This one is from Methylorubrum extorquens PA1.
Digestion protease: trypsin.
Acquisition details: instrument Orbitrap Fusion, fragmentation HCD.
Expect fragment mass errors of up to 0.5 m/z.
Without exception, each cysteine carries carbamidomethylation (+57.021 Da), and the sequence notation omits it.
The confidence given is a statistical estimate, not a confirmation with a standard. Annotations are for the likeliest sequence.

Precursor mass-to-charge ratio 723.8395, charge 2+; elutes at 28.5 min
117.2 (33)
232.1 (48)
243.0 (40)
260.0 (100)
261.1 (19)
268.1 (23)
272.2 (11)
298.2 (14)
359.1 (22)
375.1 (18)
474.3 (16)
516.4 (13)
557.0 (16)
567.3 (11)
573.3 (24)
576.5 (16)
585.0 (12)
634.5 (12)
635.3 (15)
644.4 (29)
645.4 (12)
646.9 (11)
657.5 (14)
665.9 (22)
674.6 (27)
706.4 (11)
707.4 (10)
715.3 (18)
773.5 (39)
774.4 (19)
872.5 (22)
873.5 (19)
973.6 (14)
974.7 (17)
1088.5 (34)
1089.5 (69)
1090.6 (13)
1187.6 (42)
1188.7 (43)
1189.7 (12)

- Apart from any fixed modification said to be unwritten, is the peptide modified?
  Nope.

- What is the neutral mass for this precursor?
  1445.664 Da, obtained as 2 × (m/z − 1.00728).

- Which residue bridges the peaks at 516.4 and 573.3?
  The two peaks differ by 56.9; this matches glycine (G), residue mass 57.0.

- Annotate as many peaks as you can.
  516.4,y4
573.3,y5 +G
644.4,y6 +A
773.5,y7 +E
872.5,y8 +V
973.6,y9 +T
1088.5,y10 +D
1187.6,y11 +V
260.0,b2 +VC
359.1,b3 +V
474.3,b4 +D
232.1,a2
674.6,y12 2+ or b6
645.4,y6 13C
774.4,y7 13C

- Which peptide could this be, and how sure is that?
  VCVDTVEAGHMTK
Probability: 99%